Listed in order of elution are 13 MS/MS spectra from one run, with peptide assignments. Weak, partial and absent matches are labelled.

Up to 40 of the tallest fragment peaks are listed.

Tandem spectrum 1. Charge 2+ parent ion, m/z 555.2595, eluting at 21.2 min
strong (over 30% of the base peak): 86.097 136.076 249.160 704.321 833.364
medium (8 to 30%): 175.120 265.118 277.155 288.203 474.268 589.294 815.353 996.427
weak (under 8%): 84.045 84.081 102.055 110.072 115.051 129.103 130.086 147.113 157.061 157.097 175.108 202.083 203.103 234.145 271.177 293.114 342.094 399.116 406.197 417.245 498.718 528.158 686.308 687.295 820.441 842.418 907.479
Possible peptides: none found

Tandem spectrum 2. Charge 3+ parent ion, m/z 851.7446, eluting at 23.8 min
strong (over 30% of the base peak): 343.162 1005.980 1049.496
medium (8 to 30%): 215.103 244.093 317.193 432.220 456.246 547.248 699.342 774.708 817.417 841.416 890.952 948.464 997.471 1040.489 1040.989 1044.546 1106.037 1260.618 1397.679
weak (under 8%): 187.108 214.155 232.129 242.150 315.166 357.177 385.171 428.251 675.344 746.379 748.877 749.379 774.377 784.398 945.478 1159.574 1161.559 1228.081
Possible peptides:
1. VDQLSN(deam)DVNAVHTDVQAAKDDAAR	confident, 99%
Ion assignments: y(20)++ at 1049.496; b(3) at 343.162; y(19)++ at 1005.980; y(5) at 547.248; y(21)++ at 1106.037; y(4) at 432.220; int DQ at 244.093; y(13) at 1397.679; y(17)++ at 890.952; y(13)++ at 699.342; y(18)++ at 948.464; b(2) at 215.103; y(20)-NH3++ at 1040.989; y(16)++ at 841.416; y(3) at 317.193; b(4) at 456.246; y(12) at 1260.618; y(8) at 817.417; y(10) at 1044.546; y(19)-NH3++ at 997.471; int DQL at 357.177; y(15)++ at 784.398; int QL-CO at 214.155; a(4) at 428.251; y(11) at 1159.574; y(6) at 675.344; a(2) at 187.108; y(9) at 945.478; y(14)++ iso1 at 749.379; int QL at 242.150; y(22)-NH3++ at 1161.559; y(7) at 746.379; a(3) at 315.166; y(14)++ at 748.877

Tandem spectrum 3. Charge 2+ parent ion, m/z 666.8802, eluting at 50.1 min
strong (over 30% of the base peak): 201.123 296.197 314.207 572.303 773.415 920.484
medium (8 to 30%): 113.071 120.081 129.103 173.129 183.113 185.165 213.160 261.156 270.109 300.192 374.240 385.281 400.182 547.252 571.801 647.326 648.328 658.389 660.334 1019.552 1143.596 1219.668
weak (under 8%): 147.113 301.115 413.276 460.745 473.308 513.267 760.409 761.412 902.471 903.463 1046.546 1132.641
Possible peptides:
1. ISLVFN(deam)GQVINK	confident, 99%
Ion assignments: y(8) at 920.484; b(3)-H2O at 296.197; y(7) at 773.415; b(2) at 201.123; b(3) at 314.207; y(9) at 1019.552; int LV-CO at 185.165; y(2) at 261.156; a(2) at 173.129; y(6) at 658.389; y(3) at 374.240; int SLV at 300.192; a(4) at 385.281; immonium F at 120.081; int LV at 213.160; b(2)-H2O at 183.113; int N(deam)GQV at 400.182; y(11) at 1219.668; y(1)-H2O at 129.103; b(4) at 413.276; y(4) at 473.308; y(8)++ at 460.745; y(8)-NH3 at 903.463; y(10) at 1132.641; y(1) at 147.113; int N(deam)GQ at 301.115

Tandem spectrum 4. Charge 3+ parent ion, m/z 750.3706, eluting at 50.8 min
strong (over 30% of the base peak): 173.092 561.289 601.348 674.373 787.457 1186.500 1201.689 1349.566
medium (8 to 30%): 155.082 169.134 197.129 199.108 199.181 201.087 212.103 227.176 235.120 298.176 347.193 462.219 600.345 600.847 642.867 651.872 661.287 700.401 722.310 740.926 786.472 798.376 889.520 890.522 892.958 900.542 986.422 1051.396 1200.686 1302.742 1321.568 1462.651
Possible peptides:
1. AEYTPHVDTGDYIIIVN(deam)AEK	confident, 99%
Ion assignments: y(7) at 787.457; y(6) at 674.373; b(12) at 1349.566; b(11) at 1186.500; y(5) at 561.289; a(2) at 173.092; b(2) at 201.087; y(4) at 462.219; y(3) at 347.193; int II-CO at 199.181; b(13) at 1462.651; y(8) at 900.542; int II at 227.176; y(16)++ at 892.958; int PH at 235.120; int TP at 199.108; b(7) at 798.376; a(12) at 1321.568

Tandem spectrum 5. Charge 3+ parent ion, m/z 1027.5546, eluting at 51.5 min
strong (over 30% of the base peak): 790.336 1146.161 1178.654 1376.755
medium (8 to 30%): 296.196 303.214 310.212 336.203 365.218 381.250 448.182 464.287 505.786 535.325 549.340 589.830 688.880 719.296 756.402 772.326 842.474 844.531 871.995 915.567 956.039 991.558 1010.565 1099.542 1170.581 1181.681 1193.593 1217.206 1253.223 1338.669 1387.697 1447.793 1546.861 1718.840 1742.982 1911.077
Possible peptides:
1. FGQDEAAAPIVAPAPVVAPTPAPAPVVEN(deam)KR	probable, 90%
Ion assignments: y(13) at 1376.755; y(23)++ at 1146.161; y(11) at 1178.654; b(8) at 790.336; y(19)++ at 956.039; y(14) at 1447.793; y(19) at 1911.077; y(9) at 1010.565; y(11)++ at 589.830; b(12) at 1170.581; y(24)++ at 1181.681; y(17) at 1742.982; int PAPVVA at 535.325; y(2) at 303.214; y(20)++ at 991.558; int APIV at 381.250; int PIVAPA at 549.340; y(15) at 1546.861; int PAPV at 365.218; b(7) at 719.296; b(11) at 1099.542; y(25)++ at 1217.206; b(4) at 448.182; y(7) at 842.474; int PVV at 296.196; y(17)++ at 871.995; int PIV at 310.212; b(14) at 1338.669; b(8)-H2O at 772.326; y(9)++ at 505.786; int PAPVV at 464.287; y(13)++ at 688.880

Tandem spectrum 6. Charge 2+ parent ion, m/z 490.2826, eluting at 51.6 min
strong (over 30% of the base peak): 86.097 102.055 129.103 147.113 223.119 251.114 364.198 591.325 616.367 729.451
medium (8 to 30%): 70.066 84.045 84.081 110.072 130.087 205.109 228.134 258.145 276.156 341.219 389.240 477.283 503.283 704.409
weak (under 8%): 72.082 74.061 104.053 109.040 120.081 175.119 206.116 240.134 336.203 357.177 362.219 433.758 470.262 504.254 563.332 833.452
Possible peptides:
1. YSILNNKK	confident, 98%
Ion assignments: immonium L/I at 86.097; y(1) at 147.113; b(3) at 364.198; y(6) at 729.451; y(5) at 616.367; y(1)-H2O at 129.103; b(5) at 591.325; y(1)-NH3 at 130.087; immonium K-NH3 at 84.081; y(4) at 503.283; int ILN at 341.219; b(4) at 477.283; int LN at 228.134; y(3) at 389.240; a(3) at 336.203; b(7) at 833.452

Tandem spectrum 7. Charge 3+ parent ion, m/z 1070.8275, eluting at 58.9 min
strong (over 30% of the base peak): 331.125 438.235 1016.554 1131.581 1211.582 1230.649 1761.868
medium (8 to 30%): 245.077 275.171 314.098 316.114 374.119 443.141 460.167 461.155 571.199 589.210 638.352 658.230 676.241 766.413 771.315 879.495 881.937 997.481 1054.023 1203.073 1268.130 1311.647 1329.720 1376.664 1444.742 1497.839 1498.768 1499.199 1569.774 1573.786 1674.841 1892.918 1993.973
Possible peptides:
1. SQDEESIGEELTMSTEDVVN(deam)HIQSIYQK	confident, 99%
Ion assignments: y(9) at 1131.581; y(21)++ at 1211.582; y(10) at 1230.649; y(3) at 438.235; b(3) at 331.125; y(8) at 1016.554; y(15) at 1761.868; y(5) at 638.352; y(7) at 879.495; b(4) at 460.167; int DEE at 374.119; b(4)-NH3 at 443.141; y(6) at 766.413; y(23)++ at 1311.647; b(5) at 589.210; int DE at 245.077; b(6)-H2O at 658.230; y(17)++ at 997.481; y(12) at 1444.742; b(6) at 676.241; y(14) at 1674.841; y(11) at 1329.720; y(21)-NH3++ at 1203.073; b(7)-H2O at 771.315; y(13) at 1573.786; y(2) at 275.171; y(16) at 1892.918; b(5)-H2O at 571.199; b(3)-NH3 at 314.098; y(17) at 1993.973; y(18)++ at 1054.023; y(22)++ at 1268.130; int DEES at 461.155; int GEE at 316.114

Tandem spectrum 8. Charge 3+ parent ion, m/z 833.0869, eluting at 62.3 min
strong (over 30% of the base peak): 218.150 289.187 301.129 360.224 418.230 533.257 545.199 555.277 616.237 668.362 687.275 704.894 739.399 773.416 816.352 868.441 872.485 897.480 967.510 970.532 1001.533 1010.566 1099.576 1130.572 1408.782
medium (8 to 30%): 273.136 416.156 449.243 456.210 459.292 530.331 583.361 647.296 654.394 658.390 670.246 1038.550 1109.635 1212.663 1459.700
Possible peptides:
1. PATGEVLAEVASGGQEEVDQAVAAAK	confident, 99%
Ion assignments: b(9) at 868.441; y(8) at 773.416; y(3) at 289.187; y(4) at 360.224; y(10) at 1001.533; y(9) at 872.485; y(11) at 1130.572; b(10) at 967.510; b(6) at 555.277; a(11) at 1010.566; b(7) at 668.362; b(8) at 739.399; y(2) at 218.150; b(5) at 456.210; b(11) at 1038.550; y(5) at 459.292; y(15) at 1459.700; y(7) at 658.390; y(6) at 530.331

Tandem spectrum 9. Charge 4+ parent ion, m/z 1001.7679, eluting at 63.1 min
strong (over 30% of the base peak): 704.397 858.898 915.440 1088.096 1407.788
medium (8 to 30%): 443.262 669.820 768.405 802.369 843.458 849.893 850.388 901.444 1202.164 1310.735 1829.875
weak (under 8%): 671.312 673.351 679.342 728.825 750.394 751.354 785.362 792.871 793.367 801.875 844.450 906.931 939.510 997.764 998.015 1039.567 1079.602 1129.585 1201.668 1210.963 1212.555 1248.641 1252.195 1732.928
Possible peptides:
1. LFNN(deam)KPEEHLDYTNIPTVVFSHPPIGTVGLTEPQAK	unlikely, 30%
2. LFN(deam)NKPEEHLDYTNIPTVVFSHPPIGTVGLTEPQAK	unlikely, 25%
3. something unlisted	possible, 45%
Ion assignments (first sequence): y(21)++ at 1088.096; y(14) at 1407.788; b(14)++ at 858.898; b(15)++ at 915.440; y(14)++ at 704.397; y(4) at 443.262; b(14)-NH3++ at 850.388; b(14)-H2O++ at 849.893; y(23)++ iso1 at 1202.164; b(11)++ at 669.820; b(13)++ iso1 at 802.369; b(15) at 1829.875; y(8) at 843.458; y(13) at 1310.735; y(34)+++ at 1248.641; y(18)++ at 939.510; b(12)++ at 751.354; y(24)++ at 1252.195; y(20)++ at 1039.567; y(23)++ at 1201.668; b(13)-NH3++ at 793.367; b(13)++ at 801.875; b(13)-H2O++ at 792.871; y(31)+++ at 1129.585; y(6) at 673.351; y(8) iso1 at 844.450; b(15)-NH3++ at 906.931

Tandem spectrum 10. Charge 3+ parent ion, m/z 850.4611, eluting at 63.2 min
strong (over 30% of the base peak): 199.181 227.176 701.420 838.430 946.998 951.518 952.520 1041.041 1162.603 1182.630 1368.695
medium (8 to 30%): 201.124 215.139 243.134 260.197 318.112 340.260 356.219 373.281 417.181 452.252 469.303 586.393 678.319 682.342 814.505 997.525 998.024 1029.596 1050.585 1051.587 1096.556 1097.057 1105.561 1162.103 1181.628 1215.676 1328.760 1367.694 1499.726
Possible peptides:
1. LLLESTPENSHLWSQIN(deam)NVLLK	probable, 95%
2. LLLESTPENSHLWSQINN(deam)VLLK	unlikely, 5%
Ion assignments (first sequence): b(2) at 227.176; a(2) at 199.181; y(16)++ at 946.998; y(20)++ iso1 at 1162.603; y(18)++ at 1041.041; y(6) at 701.420; y(20)++ at 1162.103; int LE at 243.134; y(10) at 1215.676; y(5) at 586.393; y(19)++ at 1105.561; y(9) at 1029.596; int LE-CO at 215.139; y(19)-NH3++ at 1097.057; y(2) at 260.197; b(3) at 340.260; b(9) at 997.525; y(3) at 373.281; y(7) at 814.505; y(11) at 1328.760; y(19)-H2O++ at 1096.556; int LLE at 356.219; int PENSHL at 678.319; b(4) at 469.303

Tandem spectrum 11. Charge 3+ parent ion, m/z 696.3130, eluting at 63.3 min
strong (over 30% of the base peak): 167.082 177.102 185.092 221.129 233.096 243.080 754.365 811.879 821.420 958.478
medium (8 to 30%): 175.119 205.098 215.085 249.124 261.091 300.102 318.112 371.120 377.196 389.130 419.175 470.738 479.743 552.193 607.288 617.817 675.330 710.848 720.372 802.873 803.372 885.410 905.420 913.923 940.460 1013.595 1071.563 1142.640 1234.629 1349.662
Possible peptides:
1. EMGFN(deam)SADYIHTLTEAMR	possible, 40%
2. something unlisted	possible, 60%
Ion assignments: y(14)++ at 811.879; y(8) at 958.478; a(2) at 233.096; y(7) at 821.420; int GF-CO at 177.102; b(2)-H2O at 243.080; y(13)++ at 754.365; y(6) at 720.372; y(16)++ at 913.923; y(9) at 1071.563; y(14)-NH3++ at 803.372; y(14)-H2O++ at 802.873; y(5) at 607.288; y(12)++ at 710.848; y(8)++ at 479.743; int N(deam)SAD at 389.130; y(11)++ at 675.330; y(15)++ at 885.410; b(2) at 261.091; y(1) at 175.119; y(10)++ at 617.817; b(3)-H2O at 300.102; y(10) at 1234.629; y(3) at 377.196; y(8)-H2O++ at 470.738; b(3) at 318.112; y(8)-H2O at 940.460; y(11) at 1349.662; int GF at 205.098

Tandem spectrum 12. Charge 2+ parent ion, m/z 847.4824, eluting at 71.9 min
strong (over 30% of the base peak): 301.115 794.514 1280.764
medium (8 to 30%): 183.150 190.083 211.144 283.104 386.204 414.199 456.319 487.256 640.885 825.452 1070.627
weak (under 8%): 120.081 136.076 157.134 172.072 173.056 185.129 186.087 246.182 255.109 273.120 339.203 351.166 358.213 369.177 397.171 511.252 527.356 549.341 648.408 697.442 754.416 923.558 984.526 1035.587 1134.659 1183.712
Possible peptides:
1. N(deam)GQIPIFEPGLAPLVK	probable, 95%
Ion assignments: b(3) at 301.115; y(12) at 1280.764; y(8) at 794.514; b(4) at 414.199; y(4) at 456.319; y(10) at 1070.627; a(4) at 386.204; y(12)++ at 640.885; b(3)-H2O at 283.104; int IP-CO at 183.150; int PIFE at 487.256; int IP at 211.144; a(3) at 273.120; b(2) at 173.056; y(9) at 923.558; y(5) at 527.356; int LA-CO at 157.134; int PIF at 358.213; y(11) at 1183.712; b(4)-NH3 at 397.171; int LA at 185.129; immonium F at 120.081; b(5) at 511.252; y(2) at 246.182; int GQ at 186.087; int PGLAPL at 549.341; int QIP at 339.203

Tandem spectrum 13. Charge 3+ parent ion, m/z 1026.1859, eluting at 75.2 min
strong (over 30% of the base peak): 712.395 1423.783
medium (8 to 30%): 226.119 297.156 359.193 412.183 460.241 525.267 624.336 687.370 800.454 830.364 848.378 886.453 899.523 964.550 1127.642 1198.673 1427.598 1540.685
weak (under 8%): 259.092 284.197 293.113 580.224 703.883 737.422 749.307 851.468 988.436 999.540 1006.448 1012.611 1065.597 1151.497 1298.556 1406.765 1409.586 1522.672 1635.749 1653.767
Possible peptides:
1. ATEN(deam)GFQVGTYEELIPQADLVINLTPDK	probable, 95%
Ion assignments: y(13) at 1423.783; y(13)++ at 712.395; y(3) at 359.193; b(13) at 1427.598; y(11) at 1198.673; int PQ at 226.119; y(4) at 460.241; b(8) at 848.378; y(7) at 800.454; int PQAD at 412.183; y(6) at 687.370; y(10) at 1127.642; b(14) at 1540.685; int PQADLV at 624.336; b(8)-H2O at 830.364; int PQA at 297.156; y(8) at 899.523; int PQADL at 525.267; y(9) at 1012.611; b(14)-H2O at 1522.672; b(7) at 749.307; y(13)-NH3++ at 703.883; b(13)-H2O at 1409.586; b(15) at 1653.767; b(12) at 1298.556; y(13)-NH3 at 1406.765; b(10) at 1006.448; b(10)-H2O at 988.436; int EE at 259.092; b(15)-H2O at 1635.749; int YE at 293.113; b(11)-H2O at 1151.497

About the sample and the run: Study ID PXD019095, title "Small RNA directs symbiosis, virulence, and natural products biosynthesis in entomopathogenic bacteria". Sample from Photorhabdus laumondii. Proteolysis was carried out with trypsin. Spectra were acquired on Q Exactive.